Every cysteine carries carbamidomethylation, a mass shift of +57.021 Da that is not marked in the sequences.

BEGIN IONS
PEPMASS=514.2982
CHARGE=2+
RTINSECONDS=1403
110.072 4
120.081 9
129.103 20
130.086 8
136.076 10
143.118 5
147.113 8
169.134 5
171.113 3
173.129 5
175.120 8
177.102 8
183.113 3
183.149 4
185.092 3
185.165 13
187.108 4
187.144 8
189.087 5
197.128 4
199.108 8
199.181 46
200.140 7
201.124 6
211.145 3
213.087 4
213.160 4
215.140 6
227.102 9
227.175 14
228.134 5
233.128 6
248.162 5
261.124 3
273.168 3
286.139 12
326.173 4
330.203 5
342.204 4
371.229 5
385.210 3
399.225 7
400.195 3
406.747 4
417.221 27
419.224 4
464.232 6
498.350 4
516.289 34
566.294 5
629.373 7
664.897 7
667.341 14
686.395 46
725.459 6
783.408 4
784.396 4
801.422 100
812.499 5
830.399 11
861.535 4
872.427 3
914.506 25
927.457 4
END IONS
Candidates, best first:
1) ILDGLVGANR	high, 99%
Formula: C44H78N14O14
Calculated monoisotopic mass: 1026.5822 Da
Precursor error: -0.3 ppm
Intensity explained: 60%
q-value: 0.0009
Species: Saccharomyces cerevisiae
Precursor neutral mass: 1026.582 Da
Order not shown by the fragments: G7-N9
Peak assignments: 801.422 = y8; 199.181 = a2; 686.395 = y7; 516.289 = y5; 417.221 = y4; 914.506 = y9; 227.175 = b2; 185.165 = internal LV-28; 286.139 = internal LDG; 175.120 = y1; 399.225 = b4; 629.373 = y6; 143.118 = internal GL-28; 371.229 = a4; 228.134 = internal VGA; 784.396 = y8-17; 783.408 = y8-18; 213.160 = internal LV; 342.204 = b3; 400.195 = y4-17; 171.113 = internal GL; 385.210 = internal DGLV

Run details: The biological source of the sample is Saccharomyces cerevisiae. Conditions of this sample: material: affinity-purified protein complexes from cell lysate; medium: YPD rich medium; time: grown to OD600 1.0; extract: anti-FLAG or IgG bead affinity purification, on-bead trypsin digest. Cleaved with trypsin. Spectra were acquired by HCD fragmentation; the instrument was Q Exactive HF.